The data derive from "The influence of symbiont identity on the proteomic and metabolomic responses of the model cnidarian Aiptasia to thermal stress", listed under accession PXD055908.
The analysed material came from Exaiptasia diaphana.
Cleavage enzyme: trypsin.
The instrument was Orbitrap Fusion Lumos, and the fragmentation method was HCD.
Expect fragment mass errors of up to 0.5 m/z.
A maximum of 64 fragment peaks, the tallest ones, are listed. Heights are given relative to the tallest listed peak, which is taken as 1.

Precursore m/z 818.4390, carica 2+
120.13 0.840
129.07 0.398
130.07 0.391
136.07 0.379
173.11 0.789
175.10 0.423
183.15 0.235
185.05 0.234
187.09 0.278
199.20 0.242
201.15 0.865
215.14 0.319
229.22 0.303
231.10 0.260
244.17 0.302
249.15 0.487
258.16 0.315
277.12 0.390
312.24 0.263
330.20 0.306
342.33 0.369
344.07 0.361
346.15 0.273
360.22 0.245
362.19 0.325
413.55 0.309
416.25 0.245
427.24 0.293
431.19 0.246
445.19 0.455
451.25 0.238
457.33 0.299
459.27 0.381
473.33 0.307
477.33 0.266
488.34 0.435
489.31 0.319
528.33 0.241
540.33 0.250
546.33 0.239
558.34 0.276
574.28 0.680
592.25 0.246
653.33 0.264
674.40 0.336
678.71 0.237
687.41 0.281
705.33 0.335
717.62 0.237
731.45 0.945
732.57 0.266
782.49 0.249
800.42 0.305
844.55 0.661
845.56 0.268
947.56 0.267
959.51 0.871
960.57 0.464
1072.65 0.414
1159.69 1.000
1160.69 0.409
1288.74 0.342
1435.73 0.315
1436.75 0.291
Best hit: TVFESLDIGWSLLR
Confidence in the match: very high, 99%
Modified residues: none | Mass error: -2.1 ppm | Intensity explained: 47% | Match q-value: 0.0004 | Order taken from the database: T1-V2, S11-L13
What each peak is: y1 at 175.10; y4 at 488.34; y5 at 674.40; y6 at 731.45; y7 at 844.55; y8 at 959.51; y9 at 1072.65; y10 at 1159.69; y11 at 1288.74; y12 at 1435.73; b2 at 201.15; b4 at 477.33; b2-H2O at 183.15; b3-H2O at 330.20; b4-H2O at 459.27; b5-H2O at 546.33; a2 at 173.11; Imm-F at 120.13; y6 M+1 at 732.57; y7 M+1 at 845.56; y8 M+1 at 960.57; y10 M+1 at 1160.69; y12 M+1 at 1436.75